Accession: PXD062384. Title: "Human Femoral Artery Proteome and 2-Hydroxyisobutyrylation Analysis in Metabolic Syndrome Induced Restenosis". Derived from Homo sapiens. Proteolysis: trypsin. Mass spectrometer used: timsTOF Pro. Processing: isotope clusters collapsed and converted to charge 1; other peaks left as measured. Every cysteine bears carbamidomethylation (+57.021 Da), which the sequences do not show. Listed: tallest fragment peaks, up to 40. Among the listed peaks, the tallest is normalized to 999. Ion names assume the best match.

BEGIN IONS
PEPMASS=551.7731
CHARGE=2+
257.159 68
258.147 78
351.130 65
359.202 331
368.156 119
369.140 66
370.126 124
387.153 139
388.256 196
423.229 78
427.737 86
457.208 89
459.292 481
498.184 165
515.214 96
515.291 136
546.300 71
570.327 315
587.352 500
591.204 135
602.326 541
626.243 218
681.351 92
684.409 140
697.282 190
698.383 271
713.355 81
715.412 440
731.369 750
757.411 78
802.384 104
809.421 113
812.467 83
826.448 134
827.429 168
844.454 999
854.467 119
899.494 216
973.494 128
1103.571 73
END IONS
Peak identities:
  388.256 y3
  459.292 y4
  587.352 y5
  715.412 y6
  844.454 y7
  973.494 y8
  257.159 y2-H2O
  258.147 y2-NH3
  570.327 y5-NH3
  698.383 y6-NH3
  826.448 y7-H2O
  827.429 y7-NH3
  370.126 b3-H2O
  498.184 b4-H2O
  626.243 b5-H2O
  697.282 b6-H2O
  369.140 int. EEQ-H2O
  387.153 int. EEQ
  457.208 int. EQQA
  515.214 int. EEQQ
Sequence: EEEQQALQK 99%
Modifications: none | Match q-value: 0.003 | Protein: Tropomyosin beta chain (TPM2, P07951) | Residues: 40-48 | Taxon: Homo sapiens | Observed mass: 1101.532 Da